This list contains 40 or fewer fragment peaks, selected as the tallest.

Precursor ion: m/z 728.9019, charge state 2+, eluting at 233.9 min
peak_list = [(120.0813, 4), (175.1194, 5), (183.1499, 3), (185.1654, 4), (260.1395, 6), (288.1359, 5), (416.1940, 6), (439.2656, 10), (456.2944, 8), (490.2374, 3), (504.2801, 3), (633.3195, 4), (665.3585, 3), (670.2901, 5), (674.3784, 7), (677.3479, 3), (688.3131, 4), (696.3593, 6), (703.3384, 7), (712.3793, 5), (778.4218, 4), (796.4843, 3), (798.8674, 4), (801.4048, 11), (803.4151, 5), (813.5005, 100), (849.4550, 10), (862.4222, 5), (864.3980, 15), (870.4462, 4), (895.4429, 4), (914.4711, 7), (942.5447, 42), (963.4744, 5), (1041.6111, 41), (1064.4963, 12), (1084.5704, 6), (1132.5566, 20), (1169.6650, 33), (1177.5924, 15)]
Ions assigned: Imm-F (120.0813), y_1 (175.1194), a_2 (260.1395), b_2 (288.1359), b_3 (416.1940), y_4-NH3 (439.2656), y_4 (456.2944), y_7 (813.5005), y_8 (942.5447), y_9 (1041.6111), y_10 (1169.6650)
Proposed sequence: TWQVEPFIPALR 0.99
Modified residues: none
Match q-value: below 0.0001
Protein: Hydrolase, NUDIX family protein (BN1205_068460, V4ZKH4)
Location: 889-900
Organism: Toxoplasma gondii
Order taken from the database: T1-W2, P6-I8, P9-L11

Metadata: Species listed for the study: Homo sapiens and Toxoplasma gondii RH. Conditions of this sample: strain: RH AP2XII-1 mAID / AP2XI-2 mAID; material: infected human foreskin fibroblast cells; genotype: AP2XII-1 and AP2XI-2 conditional double knockdown (auxin-inducible degron); treatment: indole-3-acetic acid (AP2 depletion); time: 48 h; medium: DMEM with 10% fetal bovine serum. The peptides result from digestion with trypsin. Acquired on Q Exactive HF.